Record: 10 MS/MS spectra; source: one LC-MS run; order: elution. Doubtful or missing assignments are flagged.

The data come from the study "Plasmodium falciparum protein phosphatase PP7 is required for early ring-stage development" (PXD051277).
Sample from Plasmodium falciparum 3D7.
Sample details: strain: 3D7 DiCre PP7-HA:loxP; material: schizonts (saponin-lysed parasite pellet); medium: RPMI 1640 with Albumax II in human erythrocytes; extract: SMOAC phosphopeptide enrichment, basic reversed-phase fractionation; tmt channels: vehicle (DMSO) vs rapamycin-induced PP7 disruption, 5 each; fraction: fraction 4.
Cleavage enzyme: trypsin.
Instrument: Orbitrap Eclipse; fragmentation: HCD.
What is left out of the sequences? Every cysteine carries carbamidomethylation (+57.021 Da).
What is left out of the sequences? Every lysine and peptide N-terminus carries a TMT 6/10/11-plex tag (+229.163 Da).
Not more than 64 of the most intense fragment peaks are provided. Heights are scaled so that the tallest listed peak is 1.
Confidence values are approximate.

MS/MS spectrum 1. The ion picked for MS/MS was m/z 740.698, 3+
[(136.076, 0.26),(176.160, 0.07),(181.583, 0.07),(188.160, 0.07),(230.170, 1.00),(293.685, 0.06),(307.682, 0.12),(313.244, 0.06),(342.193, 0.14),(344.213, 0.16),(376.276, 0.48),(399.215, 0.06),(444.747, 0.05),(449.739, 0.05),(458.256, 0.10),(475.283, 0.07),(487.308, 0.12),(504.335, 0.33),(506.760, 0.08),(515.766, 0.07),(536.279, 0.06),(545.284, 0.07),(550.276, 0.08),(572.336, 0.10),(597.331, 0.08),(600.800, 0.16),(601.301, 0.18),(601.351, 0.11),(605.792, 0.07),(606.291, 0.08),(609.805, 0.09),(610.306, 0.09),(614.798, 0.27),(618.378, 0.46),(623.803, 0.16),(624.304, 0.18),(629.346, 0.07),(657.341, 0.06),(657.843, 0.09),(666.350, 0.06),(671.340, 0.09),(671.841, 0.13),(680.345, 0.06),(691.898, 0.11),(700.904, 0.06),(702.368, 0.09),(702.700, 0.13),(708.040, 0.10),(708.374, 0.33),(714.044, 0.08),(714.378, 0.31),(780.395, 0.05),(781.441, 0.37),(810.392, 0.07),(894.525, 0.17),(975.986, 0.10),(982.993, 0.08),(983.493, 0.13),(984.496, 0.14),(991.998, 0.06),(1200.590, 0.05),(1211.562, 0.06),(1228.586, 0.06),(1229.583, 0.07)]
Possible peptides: {"NNRS(+79.97)NTNSELYNQK": 0.98}
Mods: phosphorylation on S4 | Protein: Eukaryotic translation initation factor 4 gamma (PF3D7_1312900, C0H5B1) | Taxon: Plasmodium falciparum | Precursor neutral mass: 2219.072 Da
Interpreted peaks:
mz,ion
376.28,y1
504.34,y2
618.38,y3
781.44,y4
894.53,y5
344.21,b1
458.26,b2
307.68,b3^2
487.31,y2-17
601.35,y3-17
597.33,b3-17
342.19,b4-98^2
399.22,b5-98^2
449.74,b6-98^2
506.76,b7-98^2
550.28,b8-98^2
1228.59,b9-98
614.80,b9-98^2
671.34,b10-98^2
708.04,precursor-98^3
136.08,Y immonium
230.17,intact tag
671.84,b10-98^2+i
1229.58,b9-98+i

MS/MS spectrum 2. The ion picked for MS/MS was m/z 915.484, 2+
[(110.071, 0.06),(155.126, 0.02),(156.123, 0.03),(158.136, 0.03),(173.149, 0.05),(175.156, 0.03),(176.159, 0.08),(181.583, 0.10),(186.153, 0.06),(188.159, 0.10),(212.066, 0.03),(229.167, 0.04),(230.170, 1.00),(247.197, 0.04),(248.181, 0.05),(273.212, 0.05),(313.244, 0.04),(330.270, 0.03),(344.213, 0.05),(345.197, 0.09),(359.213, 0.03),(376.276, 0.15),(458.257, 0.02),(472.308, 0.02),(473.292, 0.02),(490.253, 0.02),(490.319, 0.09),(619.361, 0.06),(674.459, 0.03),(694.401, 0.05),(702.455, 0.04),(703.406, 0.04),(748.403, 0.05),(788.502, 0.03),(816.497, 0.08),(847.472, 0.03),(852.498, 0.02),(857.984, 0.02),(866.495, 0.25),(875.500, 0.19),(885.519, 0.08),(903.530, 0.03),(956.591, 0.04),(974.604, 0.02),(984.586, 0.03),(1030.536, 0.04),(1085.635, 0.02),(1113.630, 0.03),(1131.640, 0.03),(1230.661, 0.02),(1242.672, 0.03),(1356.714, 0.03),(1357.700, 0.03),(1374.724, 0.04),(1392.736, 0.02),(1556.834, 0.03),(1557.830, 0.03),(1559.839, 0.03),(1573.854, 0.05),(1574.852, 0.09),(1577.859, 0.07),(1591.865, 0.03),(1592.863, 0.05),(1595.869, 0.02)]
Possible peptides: {"DKNS(+79.97)VEENK": 0.99}
Mods: phosphorylation on S4 | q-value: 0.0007 | Protein: Uncharacterized protein (PF3D7_0704000, C0H4K3) | Taxon: Plasmodium falciparum | Precursor neutral mass: 1828.953 Da
Interpreted peaks:
mz,ion
376.28,y1
490.32,y2
619.36,y3
748.40,y4
847.47,y5
345.20,b1
702.46,b2
816.50,b3
472.31,y2-18
473.29,y2-17
1030.54,y7-98
694.40,y8-98^2
885.52,b4-98
984.59,b5-98
1113.63,b6-98
1242.67,b7-98
1356.71,b8-98
674.46,a2
788.50,a3
866.50,precursor-98^2
230.17,intact tag

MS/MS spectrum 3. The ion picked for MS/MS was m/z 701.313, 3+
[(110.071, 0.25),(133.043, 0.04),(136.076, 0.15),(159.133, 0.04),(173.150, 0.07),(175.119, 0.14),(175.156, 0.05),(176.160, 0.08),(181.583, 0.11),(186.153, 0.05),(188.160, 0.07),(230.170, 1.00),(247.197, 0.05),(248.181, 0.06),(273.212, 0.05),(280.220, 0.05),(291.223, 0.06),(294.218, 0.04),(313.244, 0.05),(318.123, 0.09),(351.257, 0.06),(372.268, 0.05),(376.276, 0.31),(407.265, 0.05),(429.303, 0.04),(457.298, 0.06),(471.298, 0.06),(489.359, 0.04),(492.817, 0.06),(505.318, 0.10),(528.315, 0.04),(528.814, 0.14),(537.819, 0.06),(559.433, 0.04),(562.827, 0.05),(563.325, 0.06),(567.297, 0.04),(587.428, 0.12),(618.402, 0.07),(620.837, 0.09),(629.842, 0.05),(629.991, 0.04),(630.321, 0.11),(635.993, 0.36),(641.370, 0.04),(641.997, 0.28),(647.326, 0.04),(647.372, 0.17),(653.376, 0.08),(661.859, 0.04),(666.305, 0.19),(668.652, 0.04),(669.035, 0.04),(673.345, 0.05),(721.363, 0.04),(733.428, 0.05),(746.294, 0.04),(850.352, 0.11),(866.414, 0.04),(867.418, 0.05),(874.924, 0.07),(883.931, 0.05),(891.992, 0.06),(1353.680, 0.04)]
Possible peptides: {"KRES(+79.97)DS(+79.97)DMSICR": 0.95}
Mods: phosphorylation on S4 and phosphorylation on S6 | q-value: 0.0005 | Protein: Pre-mRNA-splicing factor CWC26, putative (PF3D7_1246600, Q8I4W6) | Taxon: Plasmodium falciparum | Precursor neutral mass: 2100.917 Da
Interpreted peaks:
mz,ion
175.12,y1
666.31,y5
587.43,b1
294.22,b1^2
372.27,b2^2
318.12,y2-17
850.35,y7-98
471.30,b4-98^2
528.81,b5-98^2
559.43,a1
668.65,precursor-98^3
133.04,C(cam) immonium
230.17,intact tag

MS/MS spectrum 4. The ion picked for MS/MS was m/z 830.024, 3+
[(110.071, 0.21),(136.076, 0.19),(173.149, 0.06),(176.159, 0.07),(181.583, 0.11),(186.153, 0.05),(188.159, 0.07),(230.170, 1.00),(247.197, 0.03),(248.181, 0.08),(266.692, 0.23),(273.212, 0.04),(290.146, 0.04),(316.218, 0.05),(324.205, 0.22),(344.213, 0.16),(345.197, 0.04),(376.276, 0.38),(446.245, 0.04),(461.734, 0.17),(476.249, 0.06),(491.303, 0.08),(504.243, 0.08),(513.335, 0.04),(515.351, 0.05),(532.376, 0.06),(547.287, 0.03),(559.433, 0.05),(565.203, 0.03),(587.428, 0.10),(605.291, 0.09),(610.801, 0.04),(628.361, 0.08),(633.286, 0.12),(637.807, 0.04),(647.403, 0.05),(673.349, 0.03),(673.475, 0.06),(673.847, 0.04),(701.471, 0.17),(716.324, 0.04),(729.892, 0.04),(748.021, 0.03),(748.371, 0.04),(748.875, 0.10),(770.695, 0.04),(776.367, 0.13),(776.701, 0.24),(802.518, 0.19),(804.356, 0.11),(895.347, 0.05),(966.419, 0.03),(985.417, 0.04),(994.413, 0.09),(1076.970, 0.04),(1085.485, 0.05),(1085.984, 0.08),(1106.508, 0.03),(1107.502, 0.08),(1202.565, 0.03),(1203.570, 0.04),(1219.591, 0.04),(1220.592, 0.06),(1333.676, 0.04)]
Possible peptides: {"NCEM(+15.99)DYLLS(+79.97)DCDDRK": 0.90, "NCEM(+15.99)DY(+79.97)LLSDCDDRK": 0.05}
The doubt is over which residue is modified.
Mods: oxidation on M4 and phosphorylation on S9 | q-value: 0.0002 | Protein: Ribosome quality control complex subunit 2 (PF3D7_1202600, A0A144A0J9) | Taxon: Plasmodium falciparum | Precursor neutral mass: 2487.050 Da
Interpreted peaks (best match):
mz,ion
376.28,y1
532.38,y2
266.69,y2^2
647.40,y3
324.21,y3^2
461.73,y5^2
344.21,b1
504.24,b2
633.29,b3
895.35,b5
515.35,y2-17
1106.51,y7-98
1219.59,y8-98
748.37,y10-98^2
716.32,b4-64
994.41,b6-64
1107.50,b7-64
316.22,a1
476.25,a2
605.29,a3
136.08,Y immonium
230.17,intact tag

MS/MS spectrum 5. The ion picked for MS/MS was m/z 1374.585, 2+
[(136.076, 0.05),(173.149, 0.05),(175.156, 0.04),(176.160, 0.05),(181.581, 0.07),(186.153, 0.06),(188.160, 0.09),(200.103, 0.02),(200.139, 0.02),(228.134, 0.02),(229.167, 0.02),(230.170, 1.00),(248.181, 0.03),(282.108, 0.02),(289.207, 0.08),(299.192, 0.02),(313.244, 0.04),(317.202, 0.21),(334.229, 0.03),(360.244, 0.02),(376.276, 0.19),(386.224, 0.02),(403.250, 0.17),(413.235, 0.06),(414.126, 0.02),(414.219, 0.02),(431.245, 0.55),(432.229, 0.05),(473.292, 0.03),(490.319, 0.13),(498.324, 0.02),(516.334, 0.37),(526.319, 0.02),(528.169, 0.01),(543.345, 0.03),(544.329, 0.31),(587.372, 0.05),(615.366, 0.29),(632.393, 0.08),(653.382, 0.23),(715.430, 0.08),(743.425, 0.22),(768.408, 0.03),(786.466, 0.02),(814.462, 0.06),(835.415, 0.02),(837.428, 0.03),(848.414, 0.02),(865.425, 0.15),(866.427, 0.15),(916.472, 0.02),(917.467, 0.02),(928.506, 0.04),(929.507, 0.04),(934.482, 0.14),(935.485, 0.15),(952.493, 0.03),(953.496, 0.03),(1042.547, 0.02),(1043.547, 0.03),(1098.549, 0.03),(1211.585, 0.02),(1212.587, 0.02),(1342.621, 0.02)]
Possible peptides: {"SNIAQANNS(+79.97)DDNYPS(+79.97)DYNK": 0.98}
Mods: phosphorylation on S9 and phosphorylation on S15 | Protein: Adenylyl cyclase beta (PF3D7_0802600, C0H4R1) | Taxon: Plasmodium falciparum | Precursor neutral mass: 2747.155 Da
Interpreted peaks:
mz,ion
376.28,y1
490.32,y2
653.38,y3
768.41,y4
317.20,b1
431.25,b2
544.33,b3
615.37,b4
743.43,b5
814.46,b6
928.51,b7
1042.55,b8
473.29,y2-17
837.43,y5-98
934.48,y6-98
1211.59,y8-98
413.24,b2-18
414.22,b2-17
526.32,b3-18
289.21,a1
403.25,a2
516.33,a3
587.37,a4
715.43,a5
786.47,a6
200.10,AQ internal
200.14,NI-28 internal
228.13,NI internal
136.08,Y immonium
230.17,intact tag
929.51,b7+i
935.49,y6-98+i
1043.55,b8+i
1212.59,y8-98+i

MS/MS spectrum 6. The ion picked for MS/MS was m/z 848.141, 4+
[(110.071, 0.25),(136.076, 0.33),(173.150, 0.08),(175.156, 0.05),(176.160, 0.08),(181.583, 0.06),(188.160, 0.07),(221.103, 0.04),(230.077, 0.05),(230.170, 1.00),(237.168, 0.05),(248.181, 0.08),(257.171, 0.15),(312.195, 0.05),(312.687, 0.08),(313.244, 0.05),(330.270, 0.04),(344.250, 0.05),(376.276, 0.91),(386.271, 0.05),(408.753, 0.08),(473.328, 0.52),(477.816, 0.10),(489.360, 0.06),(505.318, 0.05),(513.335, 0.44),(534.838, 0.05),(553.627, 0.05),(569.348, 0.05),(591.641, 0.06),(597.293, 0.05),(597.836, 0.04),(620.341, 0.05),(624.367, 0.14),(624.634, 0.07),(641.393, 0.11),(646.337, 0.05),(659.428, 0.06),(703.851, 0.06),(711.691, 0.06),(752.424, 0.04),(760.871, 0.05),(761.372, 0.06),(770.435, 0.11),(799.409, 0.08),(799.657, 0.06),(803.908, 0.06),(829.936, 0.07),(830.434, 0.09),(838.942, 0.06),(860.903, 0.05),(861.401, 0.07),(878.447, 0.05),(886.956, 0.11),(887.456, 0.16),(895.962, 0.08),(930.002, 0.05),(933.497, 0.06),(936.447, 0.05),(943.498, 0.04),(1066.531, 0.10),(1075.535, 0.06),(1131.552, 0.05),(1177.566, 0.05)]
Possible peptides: {"RQKT(+79.97)NSYNEDNLMDEY(+79.97)EQHK": 0.65, "RQKT(+79.97)NS(+79.97)YNEDNLMDEYEQHK": 0.20, "RQKT(+79.97)NSY(+79.97)NEDNLMDEYEQHK": 0.15}
The doubt is over which residue is modified.
Protein: Bromodomain protein 2, putative (PF3D7_1212900, Q8I5S4) | Taxon: Plasmodium falciparum | Precursor neutral mass: 3388.535 Da
Interpreted peaks (best match):
mz,ion
376.28,y1
513.34,y2
257.17,y2^2
641.39,y3
770.44,y4
386.27,b1
624.37,y3-17
312.69,y3-17^2
752.42,y4-18
477.82,b4-98^2
534.84,b5-98^2
838.94,b10-98^2
895.96,b11-98^2
1075.54,b14-98^2
230.08,DN internal
110.07,H immonium
136.08,Y immonium
230.17,intact tag

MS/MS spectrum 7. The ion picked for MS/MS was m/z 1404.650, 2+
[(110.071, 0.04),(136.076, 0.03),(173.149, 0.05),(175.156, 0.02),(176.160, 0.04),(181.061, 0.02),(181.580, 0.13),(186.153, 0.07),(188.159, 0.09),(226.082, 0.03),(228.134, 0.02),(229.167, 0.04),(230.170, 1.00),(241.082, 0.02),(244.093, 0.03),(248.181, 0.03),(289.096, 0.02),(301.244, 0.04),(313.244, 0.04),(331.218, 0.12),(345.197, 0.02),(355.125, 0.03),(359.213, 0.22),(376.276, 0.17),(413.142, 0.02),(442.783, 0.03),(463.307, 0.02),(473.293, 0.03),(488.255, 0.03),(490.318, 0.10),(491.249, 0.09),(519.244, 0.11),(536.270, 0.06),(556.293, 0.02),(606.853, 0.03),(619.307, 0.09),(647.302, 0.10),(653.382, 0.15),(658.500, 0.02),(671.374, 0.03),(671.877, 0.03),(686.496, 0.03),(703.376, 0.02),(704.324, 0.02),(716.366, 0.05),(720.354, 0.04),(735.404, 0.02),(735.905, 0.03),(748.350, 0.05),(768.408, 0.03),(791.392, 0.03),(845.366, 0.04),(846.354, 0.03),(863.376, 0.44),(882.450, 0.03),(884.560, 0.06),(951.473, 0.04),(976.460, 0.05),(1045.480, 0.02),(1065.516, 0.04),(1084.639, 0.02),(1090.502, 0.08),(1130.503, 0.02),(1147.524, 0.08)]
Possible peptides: {"ECQTDLNGIGTNLNS(+79.97)NDYNK": 0.99}
Mods: phosphorylation on S15 | Protein: Translation initiation factor SUI1, putative (PF3D7_0907600, Q8I375) | Taxon: Plasmodium falciparum | Precursor neutral mass: 2807.285 Da
Interpreted peaks:
mz,ion
376.28,y1
490.32,y2
653.38,y3
768.41,y4
882.45,y5
359.21,b1
519.24,b2
647.30,b3
748.35,b4
863.38,b5
976.46,b6
1090.50,b7
1147.52,b8
473.29,y2-17
951.47,y6-98
1065.52,y7-98
845.37,b5-18
846.35,b5-17
1130.50,b8-17
331.22,a1
491.25,a2
619.31,a3
720.35,a4
228.13,LN internal
289.10,CQ internal
136.08,Y immonium
230.17,intact tag

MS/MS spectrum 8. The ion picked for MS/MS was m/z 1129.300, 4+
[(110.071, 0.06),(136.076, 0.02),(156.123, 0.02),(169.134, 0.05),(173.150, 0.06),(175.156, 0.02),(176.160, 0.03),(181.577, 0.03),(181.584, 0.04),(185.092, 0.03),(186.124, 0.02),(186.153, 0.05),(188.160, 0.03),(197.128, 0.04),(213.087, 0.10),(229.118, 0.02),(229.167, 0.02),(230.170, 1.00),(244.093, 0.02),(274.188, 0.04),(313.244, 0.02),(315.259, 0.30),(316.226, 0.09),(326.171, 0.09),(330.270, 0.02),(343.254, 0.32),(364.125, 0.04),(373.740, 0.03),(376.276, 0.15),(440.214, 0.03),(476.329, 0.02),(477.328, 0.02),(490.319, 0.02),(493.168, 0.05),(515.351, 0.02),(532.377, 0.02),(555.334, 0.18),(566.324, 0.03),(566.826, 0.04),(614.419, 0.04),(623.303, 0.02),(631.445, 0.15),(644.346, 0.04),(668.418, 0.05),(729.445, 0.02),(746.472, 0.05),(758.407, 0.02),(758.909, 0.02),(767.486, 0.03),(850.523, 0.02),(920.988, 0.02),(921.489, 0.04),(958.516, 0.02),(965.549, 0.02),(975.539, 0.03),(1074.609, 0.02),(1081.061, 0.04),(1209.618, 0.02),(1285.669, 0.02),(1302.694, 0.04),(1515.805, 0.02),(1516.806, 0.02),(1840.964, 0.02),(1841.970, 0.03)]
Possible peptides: {"IPDLVT(+79.97)DENEKT(+79.97)NVEETQPVENVNNVNDDVRK": 0.45, "IPDLVT(+79.97)DENEKTNVEET(+79.97)QPVENVNNVNDDVRK": 0.35, "IPDLVTDENEKT(+79.97)NVEET(+79.97)QPVENVNNVNDDVRK": 0.10}
The doubt is over which residue is modified.
Protein: ELM2 domain-containing protein (PF3D7_0108500, Q8I257) | Taxon: Plasmodium falciparum | Precursor neutral mass: 4513.171 Da
Interpreted peaks (best match):
mz,ion
376.28,y1
532.38,y2
631.45,y3
316.23,y3^2
746.47,y4
373.74,y4^2
975.54,y6
1074.61,y7
1302.69,y9
1515.81,y11
758.41,y11^2
1840.96,y14
920.99,y14^2
343.25,b1
555.33,b3
668.42,b4
767.49,b5
515.35,y2-17
614.42,y3-17
729.45,y4-17
958.52,y6-17
1285.67,y9-17
850.52,b6-98
965.55,b7-98
315.26,a1
169.13,PV-28 internal
185.09,PD-28 internal
197.13,PV internal
213.09,PD internal
229.12,DL internal
244.09,EN internal
326.17,PDL internal
440.21,PVEN internal
230.17,intact tag
758.91,y11^2+i
921.49,y14^2+i
1516.81,y11+i
1841.97,y14+i

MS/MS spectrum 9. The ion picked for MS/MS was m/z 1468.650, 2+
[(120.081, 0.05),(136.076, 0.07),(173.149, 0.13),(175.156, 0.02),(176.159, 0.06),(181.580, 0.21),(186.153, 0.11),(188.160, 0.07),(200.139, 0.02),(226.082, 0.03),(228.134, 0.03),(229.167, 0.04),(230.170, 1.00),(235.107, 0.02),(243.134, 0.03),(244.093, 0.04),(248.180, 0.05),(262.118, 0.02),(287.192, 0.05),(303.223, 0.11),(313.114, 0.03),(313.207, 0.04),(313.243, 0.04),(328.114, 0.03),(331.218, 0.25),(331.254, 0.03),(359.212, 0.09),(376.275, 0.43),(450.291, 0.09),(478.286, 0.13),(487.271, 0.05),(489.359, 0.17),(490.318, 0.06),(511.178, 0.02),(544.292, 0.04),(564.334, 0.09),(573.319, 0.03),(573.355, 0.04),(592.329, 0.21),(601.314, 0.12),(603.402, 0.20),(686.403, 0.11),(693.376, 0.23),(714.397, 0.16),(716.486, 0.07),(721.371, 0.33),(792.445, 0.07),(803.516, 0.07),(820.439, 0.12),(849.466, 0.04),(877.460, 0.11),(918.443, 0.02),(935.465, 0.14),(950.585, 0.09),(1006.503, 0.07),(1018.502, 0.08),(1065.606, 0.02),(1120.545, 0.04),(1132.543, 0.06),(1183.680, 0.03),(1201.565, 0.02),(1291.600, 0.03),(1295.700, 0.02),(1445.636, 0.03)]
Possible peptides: {"TFNEVDT(+79.97)NS(+79.97)EDTEDFSINIK": 0.90, "TFNEVDT(+79.97)NSEDT(+79.97)EDFSINIK": 0.05}
The doubt is over which residue is modified.
Mods: phosphorylation on T7 and phosphorylation on S9 | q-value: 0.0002 | Protein: Uncharacterized protein (PF3D7_0203600, O96137) | Taxon: Plasmodium falciparum | Precursor neutral mass: 2935.285 Da
Interpreted peaks (best match):
mz,ion
376.28,y1
489.36,y2
603.40,y3
716.49,y4
803.52,y5
950.59,y6
1065.61,y7
1295.70,y9
331.22,b1
478.29,b2
592.33,b3
721.37,b4
820.44,b5
935.47,b6
918.44,b6-17
1018.50,b7-98
1132.54,b8-98
303.22,a1
450.29,a2
564.33,a3
693.38,a4
792.45,a5
200.14,IN-28 internal
226.08,NE-18 internal
228.13,IN internal
235.11,FS internal
244.09,NE internal
262.12,FN internal
120.08,F immonium
230.17,intact tag

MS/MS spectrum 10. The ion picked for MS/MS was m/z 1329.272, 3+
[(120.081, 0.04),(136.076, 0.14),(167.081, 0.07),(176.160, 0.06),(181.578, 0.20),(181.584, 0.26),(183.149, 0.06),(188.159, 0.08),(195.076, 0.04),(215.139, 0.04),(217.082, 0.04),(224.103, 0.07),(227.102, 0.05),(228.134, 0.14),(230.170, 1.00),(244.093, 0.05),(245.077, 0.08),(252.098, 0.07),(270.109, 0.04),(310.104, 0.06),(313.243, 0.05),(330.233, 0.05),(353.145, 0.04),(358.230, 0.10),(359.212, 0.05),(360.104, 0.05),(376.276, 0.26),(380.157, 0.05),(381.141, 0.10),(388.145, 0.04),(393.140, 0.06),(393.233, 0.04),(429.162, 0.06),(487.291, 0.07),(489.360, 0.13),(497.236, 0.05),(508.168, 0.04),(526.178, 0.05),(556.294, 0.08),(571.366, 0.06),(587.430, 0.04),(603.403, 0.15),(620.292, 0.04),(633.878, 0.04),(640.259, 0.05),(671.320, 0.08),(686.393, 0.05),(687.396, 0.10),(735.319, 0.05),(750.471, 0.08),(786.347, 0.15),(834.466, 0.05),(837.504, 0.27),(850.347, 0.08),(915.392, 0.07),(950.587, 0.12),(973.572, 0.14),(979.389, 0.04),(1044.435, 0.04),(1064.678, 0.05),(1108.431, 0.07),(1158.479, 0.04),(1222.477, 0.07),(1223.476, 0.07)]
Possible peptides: {"QM(+15.99)DDDEENYDEDDEIGGLVQS(+79.97)AEIISFNKL": 0.70, "QM(+15.99)DDDEENY(+79.97)DEDDEIGGLVQSAEIISFNKL": 0.20}
The doubt is over which residue is modified.
Protein: Elongation factor 1-delta, putative (PF3D7_0319600, O97319) | Taxon: Plasmodium falciparum | Precursor neutral mass: 3984.794 Da
Interpreted peaks (best match):
mz,ion
489.36,y2
603.40,y3
750.47,y4
837.50,y5
950.59,y6
358.23,b1
620.29,b3
735.32,b4
850.35,b5
979.39,b6
1108.43,b7
1222.48,b8
556.29,b3-64
671.32,b4-64
786.35,b5-64
915.39,b6-64
1044.44,b7-64
1158.48,b8-64
330.23,a1
228.13,IGG internal
360.10,DDE internal
393.14,NYD internal
120.08,F immonium
136.08,Y immonium
230.17,intact tag
1223.48,b8+i